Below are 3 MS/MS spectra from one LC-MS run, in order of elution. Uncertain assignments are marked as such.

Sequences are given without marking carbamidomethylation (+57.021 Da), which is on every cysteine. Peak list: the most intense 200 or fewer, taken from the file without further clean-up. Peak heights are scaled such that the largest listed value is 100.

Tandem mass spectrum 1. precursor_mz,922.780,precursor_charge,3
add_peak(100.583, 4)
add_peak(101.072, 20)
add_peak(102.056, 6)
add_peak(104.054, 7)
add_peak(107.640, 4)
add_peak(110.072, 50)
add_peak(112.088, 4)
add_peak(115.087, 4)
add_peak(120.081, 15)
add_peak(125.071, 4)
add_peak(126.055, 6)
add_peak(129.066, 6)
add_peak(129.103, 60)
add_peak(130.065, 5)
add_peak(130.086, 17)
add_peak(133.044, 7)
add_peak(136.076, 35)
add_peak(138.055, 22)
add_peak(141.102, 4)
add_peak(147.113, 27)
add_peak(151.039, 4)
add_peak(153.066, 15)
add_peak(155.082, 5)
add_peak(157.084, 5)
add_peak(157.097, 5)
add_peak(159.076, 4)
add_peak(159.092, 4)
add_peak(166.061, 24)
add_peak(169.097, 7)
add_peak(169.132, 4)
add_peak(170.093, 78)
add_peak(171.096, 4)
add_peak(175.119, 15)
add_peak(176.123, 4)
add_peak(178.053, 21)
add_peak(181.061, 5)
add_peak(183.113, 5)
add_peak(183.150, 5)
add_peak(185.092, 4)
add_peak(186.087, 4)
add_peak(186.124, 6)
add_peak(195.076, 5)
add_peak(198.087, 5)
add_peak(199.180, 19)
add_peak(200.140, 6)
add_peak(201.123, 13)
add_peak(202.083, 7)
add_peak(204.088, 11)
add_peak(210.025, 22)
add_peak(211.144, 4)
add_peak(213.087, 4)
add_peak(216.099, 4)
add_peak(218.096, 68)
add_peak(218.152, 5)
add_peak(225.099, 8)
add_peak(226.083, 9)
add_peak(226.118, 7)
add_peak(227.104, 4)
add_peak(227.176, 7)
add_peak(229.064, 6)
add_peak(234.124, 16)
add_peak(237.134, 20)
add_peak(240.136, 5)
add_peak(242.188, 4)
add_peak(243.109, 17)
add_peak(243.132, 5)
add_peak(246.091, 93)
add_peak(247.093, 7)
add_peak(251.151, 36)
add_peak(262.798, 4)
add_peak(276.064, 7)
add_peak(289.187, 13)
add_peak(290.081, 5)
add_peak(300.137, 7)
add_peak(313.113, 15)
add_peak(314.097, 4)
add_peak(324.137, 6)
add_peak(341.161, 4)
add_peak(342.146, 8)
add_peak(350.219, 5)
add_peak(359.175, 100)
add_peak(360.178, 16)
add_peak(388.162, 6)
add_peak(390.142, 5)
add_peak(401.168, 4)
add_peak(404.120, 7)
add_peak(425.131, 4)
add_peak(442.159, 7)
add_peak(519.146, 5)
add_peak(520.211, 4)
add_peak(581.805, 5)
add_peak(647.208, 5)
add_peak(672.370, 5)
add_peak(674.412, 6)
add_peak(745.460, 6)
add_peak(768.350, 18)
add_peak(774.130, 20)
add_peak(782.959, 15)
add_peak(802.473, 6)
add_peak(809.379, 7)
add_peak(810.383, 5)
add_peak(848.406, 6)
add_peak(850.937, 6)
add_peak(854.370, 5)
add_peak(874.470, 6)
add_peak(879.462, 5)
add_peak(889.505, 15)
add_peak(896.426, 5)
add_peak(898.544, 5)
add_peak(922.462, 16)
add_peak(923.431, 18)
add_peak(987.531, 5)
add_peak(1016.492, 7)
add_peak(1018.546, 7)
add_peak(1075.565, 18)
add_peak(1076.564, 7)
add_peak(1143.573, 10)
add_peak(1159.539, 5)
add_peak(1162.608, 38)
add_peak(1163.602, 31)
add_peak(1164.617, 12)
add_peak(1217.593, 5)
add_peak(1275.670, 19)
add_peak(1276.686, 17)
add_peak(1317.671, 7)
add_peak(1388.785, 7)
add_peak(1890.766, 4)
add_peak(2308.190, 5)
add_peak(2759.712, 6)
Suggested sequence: NMLIDCENQCVIISGESGAGKTVAAK selected as M+1, 0.75; alternatively NMLIDCEN(deam)QCVIISGESGAGKTVAAK, 0.05; alternatively NMLIDCENQ(deam)CVIISGESGAGKTVAAK, 0.05
Labelled peaks (first sequence): 101.07 is imm(Q); 102.06 is imm(E); 104.05 is imm(M); 129.10 is y1-18; 130.09 is y1-17; 133.04 is imm(C(cam)); 147.11 is y1; 186.09 is internal-GAG; 198.09 is internal-SGA-18; 200.14 is y2-18; 201.12 is y2-17; 216.10 is internal-SGA; 218.10 is a2; 218.15 is y2; 229.06 is b2-17; 246.09 is b2; 247.09 is b2 M+1; 289.19 is y3; 341.16 is b3-18; 342.15 is b3-17; 359.18 is b3; 360.18 is b3 M+1; 388.16 is internal-QCV; 404.12 is internal-CEN; 519.15 is internal-DCEN; 581.81 is y13(2+); 674.41 is y7; 745.46 is y8; 802.47 is y9; 879.46 is y18-18(2+); 889.51 is y10; 1018.55 is y11; 1075.57 is y12; 1076.56 is y12 M+1; 1162.61 is y13; 1163.60 is y13 M+1; 1275.67 is y14; 1388.79 is y15

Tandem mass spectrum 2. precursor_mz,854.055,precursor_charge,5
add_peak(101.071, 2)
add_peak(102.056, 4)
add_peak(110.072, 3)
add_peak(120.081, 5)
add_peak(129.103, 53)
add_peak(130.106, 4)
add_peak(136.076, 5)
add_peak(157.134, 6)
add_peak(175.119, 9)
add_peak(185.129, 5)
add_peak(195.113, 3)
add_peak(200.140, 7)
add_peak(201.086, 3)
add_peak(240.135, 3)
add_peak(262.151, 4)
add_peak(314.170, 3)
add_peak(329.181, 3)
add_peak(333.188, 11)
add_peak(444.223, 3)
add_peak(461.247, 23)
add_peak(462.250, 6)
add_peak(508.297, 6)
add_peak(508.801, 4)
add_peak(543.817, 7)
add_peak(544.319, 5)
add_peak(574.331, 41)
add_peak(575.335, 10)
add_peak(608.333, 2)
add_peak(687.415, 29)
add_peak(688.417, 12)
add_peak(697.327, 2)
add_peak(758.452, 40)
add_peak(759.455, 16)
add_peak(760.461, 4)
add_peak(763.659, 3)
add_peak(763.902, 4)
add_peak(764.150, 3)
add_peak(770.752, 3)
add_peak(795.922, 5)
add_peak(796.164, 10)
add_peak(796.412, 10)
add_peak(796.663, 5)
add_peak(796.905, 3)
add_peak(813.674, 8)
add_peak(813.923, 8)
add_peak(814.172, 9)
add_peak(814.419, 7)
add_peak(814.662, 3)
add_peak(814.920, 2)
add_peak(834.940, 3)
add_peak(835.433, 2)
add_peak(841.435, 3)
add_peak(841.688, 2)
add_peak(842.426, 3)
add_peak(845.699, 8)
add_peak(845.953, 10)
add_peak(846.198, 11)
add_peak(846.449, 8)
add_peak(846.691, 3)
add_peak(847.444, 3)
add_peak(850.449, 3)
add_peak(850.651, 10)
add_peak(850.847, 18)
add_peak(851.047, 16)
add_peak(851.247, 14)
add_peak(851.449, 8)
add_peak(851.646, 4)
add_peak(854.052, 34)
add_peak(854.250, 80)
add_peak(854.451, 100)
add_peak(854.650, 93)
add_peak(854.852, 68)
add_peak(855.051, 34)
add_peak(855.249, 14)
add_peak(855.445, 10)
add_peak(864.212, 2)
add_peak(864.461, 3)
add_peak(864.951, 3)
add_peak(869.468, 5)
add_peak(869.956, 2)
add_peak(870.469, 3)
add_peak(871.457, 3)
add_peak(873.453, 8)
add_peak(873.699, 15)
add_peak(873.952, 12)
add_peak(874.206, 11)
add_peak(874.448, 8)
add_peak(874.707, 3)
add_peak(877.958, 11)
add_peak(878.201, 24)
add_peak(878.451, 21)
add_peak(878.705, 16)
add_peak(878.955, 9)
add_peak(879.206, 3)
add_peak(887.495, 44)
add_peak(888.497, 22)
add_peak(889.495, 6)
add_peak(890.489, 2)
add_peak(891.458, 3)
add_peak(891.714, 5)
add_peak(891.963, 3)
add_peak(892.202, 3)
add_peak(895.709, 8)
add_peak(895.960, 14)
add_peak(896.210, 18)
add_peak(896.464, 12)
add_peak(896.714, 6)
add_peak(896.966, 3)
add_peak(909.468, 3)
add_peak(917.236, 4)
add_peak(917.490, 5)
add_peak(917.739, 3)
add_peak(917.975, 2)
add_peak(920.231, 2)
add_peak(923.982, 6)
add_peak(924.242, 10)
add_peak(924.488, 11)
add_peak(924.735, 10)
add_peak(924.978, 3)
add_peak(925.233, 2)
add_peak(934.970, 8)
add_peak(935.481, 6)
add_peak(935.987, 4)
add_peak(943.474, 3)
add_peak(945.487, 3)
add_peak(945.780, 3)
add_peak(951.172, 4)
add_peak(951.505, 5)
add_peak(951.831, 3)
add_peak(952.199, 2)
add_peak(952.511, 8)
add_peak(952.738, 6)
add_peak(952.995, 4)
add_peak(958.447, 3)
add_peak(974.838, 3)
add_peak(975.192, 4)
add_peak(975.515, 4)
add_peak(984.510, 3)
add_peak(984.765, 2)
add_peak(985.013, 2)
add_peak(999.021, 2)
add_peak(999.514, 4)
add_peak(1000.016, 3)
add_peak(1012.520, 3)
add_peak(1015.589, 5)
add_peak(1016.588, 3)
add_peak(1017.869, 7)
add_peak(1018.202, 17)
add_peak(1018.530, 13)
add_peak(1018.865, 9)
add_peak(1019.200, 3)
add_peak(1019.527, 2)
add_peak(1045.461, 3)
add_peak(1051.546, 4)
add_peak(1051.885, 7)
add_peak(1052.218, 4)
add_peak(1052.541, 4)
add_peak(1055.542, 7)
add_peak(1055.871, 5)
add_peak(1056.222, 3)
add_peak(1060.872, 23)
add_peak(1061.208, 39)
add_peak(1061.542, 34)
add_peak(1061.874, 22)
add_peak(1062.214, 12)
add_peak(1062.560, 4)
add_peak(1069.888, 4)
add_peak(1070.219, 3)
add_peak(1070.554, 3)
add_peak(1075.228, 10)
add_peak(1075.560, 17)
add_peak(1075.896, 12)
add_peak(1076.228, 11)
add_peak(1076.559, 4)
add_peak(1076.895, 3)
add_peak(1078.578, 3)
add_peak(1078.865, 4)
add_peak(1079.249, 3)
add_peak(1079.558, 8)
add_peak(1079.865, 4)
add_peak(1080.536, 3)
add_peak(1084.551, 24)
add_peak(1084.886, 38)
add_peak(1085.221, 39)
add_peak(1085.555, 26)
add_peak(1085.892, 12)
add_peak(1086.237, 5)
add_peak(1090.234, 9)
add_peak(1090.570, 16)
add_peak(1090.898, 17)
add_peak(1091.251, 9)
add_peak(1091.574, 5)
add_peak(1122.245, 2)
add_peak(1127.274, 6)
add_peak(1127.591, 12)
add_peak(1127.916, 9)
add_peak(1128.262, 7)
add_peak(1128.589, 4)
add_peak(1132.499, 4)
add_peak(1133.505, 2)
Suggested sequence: ALELEQERKRAQSEAEKLAKERQEAEEAKEALLQASR, 0.90
Labelled peaks: 101.07 is imm(Q); 102.06 is imm(E); 157.13 is a2; 175.12 is y1; 185.13 is b2; 262.15 is y2; 314.17 is b3; 329.18 is internal-AEK; 333.19 is y3; 444.22 is y4-17; 461.25 is y4; 462.25 is y4 M+1; 508.30 is y9(2+); 508.80 is y9(2+) M+1; 543.82 is y10(2+); 544.32 is y10(2+) M+1; 574.33 is y5; 575.34 is y5 M+1; 608.33 is y11(2+); 687.42 is y6; 688.42 is y6 M+1; 758.45 is y7; 759.46 is y7 M+1; 760.46 is y7 M+2; 834.94 is b14(2+); 850.45 is parent-18(5+); 850.65 is parent-17(5+); 850.85 is parent-17(5+) M+1; 851.05 is parent-17(5+) M+2; 851.25 is parent-17(5+) M+3; 854.05 is parent(5+); 854.25 is parent(5+) M+1; 854.45 is parent(5+) M+2; 854.65 is parent(5+) M+3; 887.50 is y8; 888.50 is y8 M+1; 889.50 is y8 M+2; 934.97 is b16(2+); 951.17 is b24(3+); 951.51 is b24(3+) M+1; 951.83 is b24(3+) M+2; 999.02 is b17(2+); 999.51 is b17(2+) M+1; 1000.02 is b17(2+) M+2; 1015.59 is y9; 1016.59 is y9 M+1; 1017.87 is b26(3+); 1018.20 is b26(3+) M+1; 1018.53 is b26(3+) M+2; 1018.87 is b26(3+) M+3; 1060.87 is b27(3+); 1061.21 is b27(3+) M+1; 1061.54 is b27(3+) M+2; 1061.87 is b27(3+) M+3; 1084.55 is b28(3+); 1084.89 is b28(3+) M+1; 1085.22 is b28(3+) M+2; 1085.56 is b28(3+) M+3

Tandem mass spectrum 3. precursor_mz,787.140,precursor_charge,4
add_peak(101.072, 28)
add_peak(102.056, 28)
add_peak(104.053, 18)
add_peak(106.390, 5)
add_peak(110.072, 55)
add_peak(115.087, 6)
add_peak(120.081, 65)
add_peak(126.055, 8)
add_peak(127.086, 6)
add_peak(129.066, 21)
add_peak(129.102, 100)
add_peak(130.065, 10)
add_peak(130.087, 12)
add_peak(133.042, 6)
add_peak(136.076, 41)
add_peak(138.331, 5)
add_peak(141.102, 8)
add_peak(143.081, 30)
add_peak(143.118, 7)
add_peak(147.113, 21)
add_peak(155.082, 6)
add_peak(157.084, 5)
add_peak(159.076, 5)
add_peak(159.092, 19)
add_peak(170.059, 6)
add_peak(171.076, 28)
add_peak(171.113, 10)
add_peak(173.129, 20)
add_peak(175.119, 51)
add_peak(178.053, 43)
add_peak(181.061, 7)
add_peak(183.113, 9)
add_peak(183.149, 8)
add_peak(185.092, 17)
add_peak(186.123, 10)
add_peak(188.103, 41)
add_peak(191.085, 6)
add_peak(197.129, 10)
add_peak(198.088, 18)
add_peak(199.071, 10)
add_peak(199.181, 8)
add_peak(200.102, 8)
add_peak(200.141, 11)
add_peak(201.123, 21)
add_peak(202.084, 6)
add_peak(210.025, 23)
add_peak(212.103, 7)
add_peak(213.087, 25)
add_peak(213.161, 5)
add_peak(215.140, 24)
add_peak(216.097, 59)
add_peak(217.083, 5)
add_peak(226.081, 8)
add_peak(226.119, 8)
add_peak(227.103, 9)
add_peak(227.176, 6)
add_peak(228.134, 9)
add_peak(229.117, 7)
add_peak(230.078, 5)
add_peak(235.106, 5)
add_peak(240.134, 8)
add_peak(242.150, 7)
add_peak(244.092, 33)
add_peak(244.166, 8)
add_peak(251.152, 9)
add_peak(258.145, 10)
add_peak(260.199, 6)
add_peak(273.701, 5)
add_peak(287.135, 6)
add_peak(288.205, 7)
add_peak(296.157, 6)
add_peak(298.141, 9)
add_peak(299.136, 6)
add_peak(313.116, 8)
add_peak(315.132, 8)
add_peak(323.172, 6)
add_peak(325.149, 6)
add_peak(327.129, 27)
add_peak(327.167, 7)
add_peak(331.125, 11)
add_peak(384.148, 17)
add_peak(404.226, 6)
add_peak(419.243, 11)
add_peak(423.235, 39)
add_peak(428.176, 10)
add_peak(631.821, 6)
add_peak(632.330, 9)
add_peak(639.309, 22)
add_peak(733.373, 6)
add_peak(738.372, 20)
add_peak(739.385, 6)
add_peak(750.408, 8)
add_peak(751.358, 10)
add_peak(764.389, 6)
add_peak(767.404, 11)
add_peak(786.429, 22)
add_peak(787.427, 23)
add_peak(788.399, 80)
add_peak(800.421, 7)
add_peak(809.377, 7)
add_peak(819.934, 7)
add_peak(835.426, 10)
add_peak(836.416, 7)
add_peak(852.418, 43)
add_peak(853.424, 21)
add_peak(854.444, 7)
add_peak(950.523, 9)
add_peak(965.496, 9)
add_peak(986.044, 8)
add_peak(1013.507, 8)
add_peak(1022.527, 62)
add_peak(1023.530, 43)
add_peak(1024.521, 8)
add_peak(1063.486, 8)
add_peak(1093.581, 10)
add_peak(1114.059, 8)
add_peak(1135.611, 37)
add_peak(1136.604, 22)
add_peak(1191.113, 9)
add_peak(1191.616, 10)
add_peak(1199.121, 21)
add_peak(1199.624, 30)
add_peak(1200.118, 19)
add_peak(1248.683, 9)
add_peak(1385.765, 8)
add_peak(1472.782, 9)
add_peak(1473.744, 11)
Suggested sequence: NTDQASMPDNTAAQKVSHLLGINVTDFTR selected as M+1, 0.65; alternatively NTDQASMPDNTAAQ(deam)KVSHLLGINVTDFTR, 0.25
Labelled peaks (first sequence): 101.07 is imm(Q); 104.05 is imm(M); 110.07 is imm(H); 120.08 is imm(F); 175.12 is y1; 188.10 is a2; 198.09 is b2-18; 199.07 is b2-17; 216.10 is b2; 287.14 is internal-QAS; 313.12 is b3-18; 315.13 is internal-DQA; 327.13 is internal-PDN; 331.13 is b3; 423.24 is y3; 428.18 is internal-PDNT; 639.31 is y5; 738.37 is y6; 767.40 is y21(3+); 852.42 is y7; 853.42 is y7 M+1; 965.50 is y8; 1022.53 is y9; 1023.53 is y9 M+1; 1135.61 is y10; 1199.12 is y22(2+); 1199.62 is y22(2+) M+1; 1200.12 is y22(2+) M+2; 1248.68 is y11; 1385.77 is y12; 1472.78 is y13

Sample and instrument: Source organism: Homo sapiens. Sample conditions: material: peripheral blood mononuclear cells; treatment: inflammatory stimulation; extract: cytoplasmic protein fraction; method: Q Exactive, shotgun LC-MS/MS. Protease used: trypsin. Fragmentation used: HCD.